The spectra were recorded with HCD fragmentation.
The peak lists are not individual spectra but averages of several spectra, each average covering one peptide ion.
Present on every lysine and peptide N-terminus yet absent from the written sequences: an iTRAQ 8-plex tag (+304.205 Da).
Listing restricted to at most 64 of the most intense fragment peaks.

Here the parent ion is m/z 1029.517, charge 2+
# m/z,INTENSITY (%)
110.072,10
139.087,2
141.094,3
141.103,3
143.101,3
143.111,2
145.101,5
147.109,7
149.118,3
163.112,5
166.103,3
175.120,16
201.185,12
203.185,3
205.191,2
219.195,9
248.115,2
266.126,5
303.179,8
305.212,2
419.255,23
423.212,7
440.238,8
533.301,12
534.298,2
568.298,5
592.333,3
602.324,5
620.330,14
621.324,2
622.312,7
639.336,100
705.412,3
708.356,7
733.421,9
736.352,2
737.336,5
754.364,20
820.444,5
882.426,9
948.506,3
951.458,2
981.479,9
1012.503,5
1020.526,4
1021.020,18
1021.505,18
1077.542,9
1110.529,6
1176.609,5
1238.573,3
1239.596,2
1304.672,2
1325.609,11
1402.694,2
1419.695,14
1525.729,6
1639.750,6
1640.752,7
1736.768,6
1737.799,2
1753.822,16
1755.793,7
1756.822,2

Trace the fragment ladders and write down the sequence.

The precursor appears at m/z 1029.517 with charge 2+; its neutral mass is 2057.019 Da.

y ions, from the C-terminus, starting at water plus a proton (19.018):
y1 175.120: +156.102 = R
y2 303.179: +128.059 = Q
y3 440.238: +137.059 = H
y4 568.298: +128.060 = Q
y5 639.336: +71.038 = A
y6 754.364: +115.028 = tentatively D
y7 882.426: +128.062 = Q
y8 981.479: +99.053 = V
y9 1110.529: +129.050 = E
y10 1238.573: +128.044 = Q
y11 1325.609: +87.036 = S
y13 1525.729: +200.120 = a gap consistent with L/I + S, or T + V
Subtracting the last y ion from MH+: 532.30 = a gap consistent with D + L/I, or E + V, or M + P, or N + N, after taking off the terminal +304.21

Here is the b series, read from the N-terminus and starting from a proton (1.007):
b1 419.255: +418.248 = N with the terminal +304.21
b2 533.301: +114.046 = N
b3 620.330: +87.029 = S
b4 733.421: +113.091 = L/I
b5 820.444: +87.023 = S
b6 948.506: +128.062 = Q
b7 1077.542: +129.036 = E
b8 1176.609: +99.067 = V
b9 1304.672: +128.063 = Q
b10 1419.695: +115.023 = tentatively D

Putting the steps together: NNSLSQEVQ{115.023}AQHQR. This is not a full sequence. L is written for L/I.

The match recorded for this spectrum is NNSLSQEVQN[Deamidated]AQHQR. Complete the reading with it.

115.023 Da is N[Deamidated], whose residues add up to 115.027.
The peptide's calculated mass is 2057.019 Da.

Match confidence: 99%
Peak labels: 110.072: imm H | 175.120: y1 | 266.126: int. QH | 303.179: y2 | 305.212: whole tag | 419.255: b1 | 423.212: y3-17 | 440.238: y3 | 533.301: b2 | 534.298: b2 iso1 | 568.298: y4 | 592.333: a3 | 602.324: b3-18 | 620.330: b3 | 621.324: b3 iso1 | 622.312: y5-17 | 639.336: y5 | 705.412: a4 | 733.421: b4 | 737.336: y6-17 | 754.364: y6 | 820.444: b5 | 882.426: y7 | 948.506: b6 | 981.479: y8 | 1020.526: p-18^2 | 1021.020: p-17^2 | 1021.505: p-17^2 iso1 | 1077.542: b7 | 1110.529: y9 | 1176.609: b8 | 1238.573: y10 | 1239.596: y10 iso1 | 1304.672: b9 | 1325.609: y11 | 1402.694: b10-17 | 1419.695: b10 | 1525.729: y13 | 1639.750: y14 | 1640.752: y14 iso1 | 1737.799: b13-18 | 1755.793: b13 | 1756.822: b13 iso1